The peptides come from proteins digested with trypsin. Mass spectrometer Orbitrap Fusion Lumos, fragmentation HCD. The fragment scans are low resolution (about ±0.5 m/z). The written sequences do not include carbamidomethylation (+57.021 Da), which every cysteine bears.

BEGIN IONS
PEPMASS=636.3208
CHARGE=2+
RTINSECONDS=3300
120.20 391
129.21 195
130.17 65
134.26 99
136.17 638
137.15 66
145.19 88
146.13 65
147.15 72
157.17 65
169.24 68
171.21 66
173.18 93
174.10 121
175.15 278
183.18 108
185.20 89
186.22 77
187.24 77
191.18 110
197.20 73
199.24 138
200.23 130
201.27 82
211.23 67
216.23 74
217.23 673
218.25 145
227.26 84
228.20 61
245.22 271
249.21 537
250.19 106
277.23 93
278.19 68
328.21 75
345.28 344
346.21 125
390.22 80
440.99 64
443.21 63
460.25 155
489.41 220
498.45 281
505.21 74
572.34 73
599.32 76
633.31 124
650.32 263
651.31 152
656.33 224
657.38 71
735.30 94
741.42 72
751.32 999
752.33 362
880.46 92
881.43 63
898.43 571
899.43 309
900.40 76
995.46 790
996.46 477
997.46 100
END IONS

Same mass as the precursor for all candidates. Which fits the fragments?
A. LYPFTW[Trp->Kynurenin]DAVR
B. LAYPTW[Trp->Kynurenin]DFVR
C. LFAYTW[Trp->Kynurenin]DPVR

Option: A; peptide: LYPFTW[Trp->Kynurenin]DAVR. The b and y ions that match come to 9 for A, 2 for B and 1 for C.

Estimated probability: 90%
Peaks accounted for:
y1 +R: 175.15
y3 +AV: 345.28
y4 +D: 460.25
y5 +W[Trp->Kynurenin]: 650.32
y6 +T: 751.32
y7 +F: 898.43
y8 +P: 995.46
y8++: 498.45
b2 +LY: 277.23
y1-H2O: 157.17
y3-NH3: 328.21
y4-NH3: 443.21
y5-NH3: 633.31
y7-H2O: 880.46
y8-H2O++: 489.41
a2: 249.21
immonium F: 120.20
immonium Y: 136.17
y6 M+1: 752.33
y7 M+1: 899.43
y8 M+1: 996.46